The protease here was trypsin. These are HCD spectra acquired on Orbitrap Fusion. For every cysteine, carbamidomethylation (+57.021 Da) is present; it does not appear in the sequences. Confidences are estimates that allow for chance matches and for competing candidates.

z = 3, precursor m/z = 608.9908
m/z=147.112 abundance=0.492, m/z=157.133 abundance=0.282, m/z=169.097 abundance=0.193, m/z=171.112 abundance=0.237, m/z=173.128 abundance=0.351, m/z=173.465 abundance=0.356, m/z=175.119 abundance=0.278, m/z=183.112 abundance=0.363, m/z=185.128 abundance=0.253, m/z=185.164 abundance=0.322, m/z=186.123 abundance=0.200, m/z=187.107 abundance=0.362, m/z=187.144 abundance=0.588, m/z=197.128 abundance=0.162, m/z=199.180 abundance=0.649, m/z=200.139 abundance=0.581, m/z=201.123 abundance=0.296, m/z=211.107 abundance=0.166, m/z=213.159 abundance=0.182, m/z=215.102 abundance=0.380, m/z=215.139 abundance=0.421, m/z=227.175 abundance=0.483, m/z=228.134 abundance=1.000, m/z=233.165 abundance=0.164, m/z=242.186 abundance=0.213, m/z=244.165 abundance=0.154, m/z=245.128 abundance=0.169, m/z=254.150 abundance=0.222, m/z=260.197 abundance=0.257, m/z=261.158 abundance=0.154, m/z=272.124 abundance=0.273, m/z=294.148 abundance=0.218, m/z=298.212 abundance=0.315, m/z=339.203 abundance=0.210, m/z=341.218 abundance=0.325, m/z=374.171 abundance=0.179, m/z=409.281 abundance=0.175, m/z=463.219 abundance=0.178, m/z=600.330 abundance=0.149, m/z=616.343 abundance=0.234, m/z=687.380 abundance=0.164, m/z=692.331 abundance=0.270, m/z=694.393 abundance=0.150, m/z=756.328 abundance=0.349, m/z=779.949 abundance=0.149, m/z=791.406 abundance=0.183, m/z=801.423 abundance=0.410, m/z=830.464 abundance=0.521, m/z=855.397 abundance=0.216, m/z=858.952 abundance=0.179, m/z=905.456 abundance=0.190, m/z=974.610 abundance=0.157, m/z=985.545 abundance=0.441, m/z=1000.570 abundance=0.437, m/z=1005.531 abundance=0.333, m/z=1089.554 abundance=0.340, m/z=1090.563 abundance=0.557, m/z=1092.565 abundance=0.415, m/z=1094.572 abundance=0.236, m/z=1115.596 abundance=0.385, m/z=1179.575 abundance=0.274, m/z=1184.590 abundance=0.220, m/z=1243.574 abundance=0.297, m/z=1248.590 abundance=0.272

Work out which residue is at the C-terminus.
Lysine, i.e. K.

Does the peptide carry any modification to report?
Affirmative: oxidation on M11 and oxidation on M14.

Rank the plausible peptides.
INLLKPYQVTM[Oxidation]DVM[Oxidation]K
Match probability: 0.99
Alternatives: -

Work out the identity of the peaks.
147.11 -> y1; 294.15 -> y2; 756.33 -> y6; 855.40 -> y7; 1243.57 -> y10; 228.13 -> b2; 341.22 -> b3; 692.33 -> y6-CH4SO; 1179.58 -> y10-CH4SO; 211.11 -> b2-NH3; 200.14 -> a2

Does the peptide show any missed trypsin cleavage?
The peptide contains none.